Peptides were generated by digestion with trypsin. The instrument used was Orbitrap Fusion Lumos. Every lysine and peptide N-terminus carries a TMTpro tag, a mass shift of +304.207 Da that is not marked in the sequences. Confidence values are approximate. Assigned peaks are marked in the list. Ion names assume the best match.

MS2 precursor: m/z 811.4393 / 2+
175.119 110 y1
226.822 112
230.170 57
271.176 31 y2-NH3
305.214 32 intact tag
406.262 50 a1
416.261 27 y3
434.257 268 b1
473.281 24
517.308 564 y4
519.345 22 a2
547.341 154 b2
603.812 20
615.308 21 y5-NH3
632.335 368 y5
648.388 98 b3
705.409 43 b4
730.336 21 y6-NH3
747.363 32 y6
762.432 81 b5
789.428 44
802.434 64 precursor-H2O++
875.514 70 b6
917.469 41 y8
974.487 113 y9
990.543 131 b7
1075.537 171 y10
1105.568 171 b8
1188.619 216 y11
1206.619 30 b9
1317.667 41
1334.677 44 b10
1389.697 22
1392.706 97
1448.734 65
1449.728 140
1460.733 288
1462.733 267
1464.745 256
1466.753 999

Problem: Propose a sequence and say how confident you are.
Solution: EITGGLDDTQLR, 0.99

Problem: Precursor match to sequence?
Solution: That is an error of -0.2 ppm, since the calculated m/z is 811.4395.

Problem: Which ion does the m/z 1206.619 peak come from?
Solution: The identity of the m/z 1206.619 peak is b9: the first 9 residues (EITGGLDDT), charge 1+.